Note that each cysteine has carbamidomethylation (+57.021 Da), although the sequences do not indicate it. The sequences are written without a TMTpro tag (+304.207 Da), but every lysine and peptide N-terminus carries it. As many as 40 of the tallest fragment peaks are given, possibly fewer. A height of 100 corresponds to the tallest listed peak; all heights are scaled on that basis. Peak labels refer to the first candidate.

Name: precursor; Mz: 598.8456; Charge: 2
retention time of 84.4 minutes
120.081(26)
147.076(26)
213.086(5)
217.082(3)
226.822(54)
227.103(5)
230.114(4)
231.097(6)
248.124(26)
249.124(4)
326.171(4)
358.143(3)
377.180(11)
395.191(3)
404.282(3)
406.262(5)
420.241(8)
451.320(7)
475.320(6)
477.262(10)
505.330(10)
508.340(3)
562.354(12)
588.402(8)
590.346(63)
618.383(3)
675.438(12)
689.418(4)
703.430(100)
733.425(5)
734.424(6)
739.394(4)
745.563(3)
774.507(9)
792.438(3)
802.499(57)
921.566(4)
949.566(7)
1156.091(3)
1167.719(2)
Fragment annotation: 147.076 [y1], 248.124 [y2], 395.191 [y3], 420.241 [b1], 477.262 [b2], 590.346 [b3], 703.430 [b4], 802.499 [b5], 949.566 [b6], 230.114 [y2-H2O], 231.097 [y2-NH3], 377.180 [y3-H2O], 562.354 [a3], 675.438 [a4], 774.507 [a5], 921.566 [a6], 249.124 [internal FT], 120.081 [imm F]
First choice: DGLLVFTQ
Match probability: 0.99
Mods: only the fixed ones | Formula: C49[13C]7H90N10[15N]2O16 | Theoretical neutral mass: 1195.6773 Da | Bond coverage: 7 of 7 | Neutral mass: 1195.677 Da | Stretches of unproven order: none

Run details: The biological source of the sample is Bdellovibrio bacteriovorus HD100. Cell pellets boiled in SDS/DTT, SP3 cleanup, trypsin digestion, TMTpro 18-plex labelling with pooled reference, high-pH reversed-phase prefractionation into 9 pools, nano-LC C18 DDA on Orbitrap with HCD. Experimental condition: strain: HD100 and K-12 MG1655; material: cell pellet; genotype: wild type; medium: Ca/HEPES buffer. Proteolytic enzyme: trypsin. Analysis was carried out on Orbitrap Fusion Lumos.